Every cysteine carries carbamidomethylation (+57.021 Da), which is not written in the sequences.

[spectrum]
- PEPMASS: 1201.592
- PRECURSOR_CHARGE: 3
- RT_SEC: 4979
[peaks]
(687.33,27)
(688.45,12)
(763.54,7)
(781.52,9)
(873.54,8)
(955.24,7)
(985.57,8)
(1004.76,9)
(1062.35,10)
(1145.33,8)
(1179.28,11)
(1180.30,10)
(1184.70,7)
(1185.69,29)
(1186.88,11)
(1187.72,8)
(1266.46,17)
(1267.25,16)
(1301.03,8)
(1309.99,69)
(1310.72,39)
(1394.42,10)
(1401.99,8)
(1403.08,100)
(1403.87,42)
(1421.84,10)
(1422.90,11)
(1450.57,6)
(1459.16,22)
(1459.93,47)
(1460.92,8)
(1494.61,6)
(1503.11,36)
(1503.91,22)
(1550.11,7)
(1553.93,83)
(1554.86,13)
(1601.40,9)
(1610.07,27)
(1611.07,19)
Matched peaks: 687.33 y5, 688.45 y5 M+1, 781.52 b8-H2O, 873.54 y7, 955.24 y16++, 985.57 b9, 1004.76 y17++, 1062.35 y18++, 1145.33 y29+++, 1185.69 y10, 1186.88 y10 M+1, 1266.46 y21++, 1309.99 y22++, 1403.08 y23++, 1421.84 y12, 1459.16 y24++ or b26++, 1503.11 y25++, 1550.11 y13, 1610.07 y27++
Top candidate: AVDVITSLWSMNYDVEDDKHVAQLADWVVQR, 90%
Modified residues: none
Monoisotopic mass: 3601.7511 Da
Backbone bonds with an ion: 14 of 30
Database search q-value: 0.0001
Neutral mass: 3601.754 Da
Order not shown by the fragments: A1-V2, D3-V4, I5-T6, S7-L8, M11-Y13, E16-D18, H20-V21, A22-L24, A25-D26, W27-R31

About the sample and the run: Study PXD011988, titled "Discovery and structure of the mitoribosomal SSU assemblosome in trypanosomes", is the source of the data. The sample comes from Trypanosoma brucei brucei TREU927. Sample details: strain: TREU927; material: affinity-purified mitoribosomal small subunit assembly intermediate. The proteins were cleaved with trypsin. Data acquired on LTQ Orbitrap Elite. Fragments were measured at unit resolution, so match them within 0.5 m/z.